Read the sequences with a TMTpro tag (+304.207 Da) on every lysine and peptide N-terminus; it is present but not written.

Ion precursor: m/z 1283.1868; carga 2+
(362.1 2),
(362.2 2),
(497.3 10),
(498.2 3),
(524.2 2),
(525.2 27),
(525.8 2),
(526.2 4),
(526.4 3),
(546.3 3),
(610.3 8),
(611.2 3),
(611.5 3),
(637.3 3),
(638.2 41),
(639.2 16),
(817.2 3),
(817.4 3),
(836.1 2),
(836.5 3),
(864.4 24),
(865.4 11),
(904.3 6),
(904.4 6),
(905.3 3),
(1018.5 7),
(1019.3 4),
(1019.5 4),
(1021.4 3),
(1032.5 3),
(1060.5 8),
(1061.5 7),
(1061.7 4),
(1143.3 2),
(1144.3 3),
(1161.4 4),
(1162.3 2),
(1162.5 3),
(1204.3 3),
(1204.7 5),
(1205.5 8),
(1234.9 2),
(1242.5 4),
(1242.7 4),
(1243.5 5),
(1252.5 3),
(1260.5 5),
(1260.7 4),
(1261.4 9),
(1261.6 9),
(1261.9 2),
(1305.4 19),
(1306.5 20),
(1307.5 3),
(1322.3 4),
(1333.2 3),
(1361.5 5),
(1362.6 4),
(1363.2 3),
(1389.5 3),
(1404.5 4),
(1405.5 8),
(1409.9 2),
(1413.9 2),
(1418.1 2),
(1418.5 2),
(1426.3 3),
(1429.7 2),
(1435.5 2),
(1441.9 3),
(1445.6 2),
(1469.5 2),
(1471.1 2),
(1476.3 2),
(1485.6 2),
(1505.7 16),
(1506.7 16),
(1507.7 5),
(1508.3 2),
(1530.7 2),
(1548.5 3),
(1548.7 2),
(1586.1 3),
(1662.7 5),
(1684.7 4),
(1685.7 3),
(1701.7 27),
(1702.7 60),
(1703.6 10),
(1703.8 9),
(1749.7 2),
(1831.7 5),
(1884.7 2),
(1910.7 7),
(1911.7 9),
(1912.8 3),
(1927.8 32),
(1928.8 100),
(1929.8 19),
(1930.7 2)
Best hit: GYLPEPVTVTWNSGTLTNGVR
Probability correct: 99%
Monoisotopic mass: 2564.3559 Da
Explained intensity: 42%
Bonds covered: 11 of 20
Marked peaks:
* 362.1 = b1
* 497.3 = a2
* 525.2 = b2
* 546.3 = y5
* 610.3 = a3
* 638.2 = b3
* 639.2 = b3 M+1
* 817.2 = y8
* 864.4 = b5
* 865.4 = b5 M+1
* 904.4 = y9
* 905.3 = y9 M+1
* 1018.5 = y10
* 1019.3 = y10 M+1
* 1032.5 = a7
* 1060.5 = b7
* 1242.7 = b9-H2O
* 1260.5 = b9
* 1305.4 = y12
* 1404.5 = y13
* 1505.7 = y14
* 1506.7 = y14 M+1
* 1684.7 = y16-NH3
* 1685.7 = y16-NH3 M+1
* 1701.7 = y16
* 1910.7 = y18-NH3
* 1911.7 = y18-NH3 M+1
* 1927.8 = y18

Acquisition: Sampled organism(s): Homo sapiens. Proteins were digested with trypsin. The fragmentation method was CID, and the measurements were made on Orbitrap Fusion Lumos. Expect fragment mass errors of up to 0.5 m/z.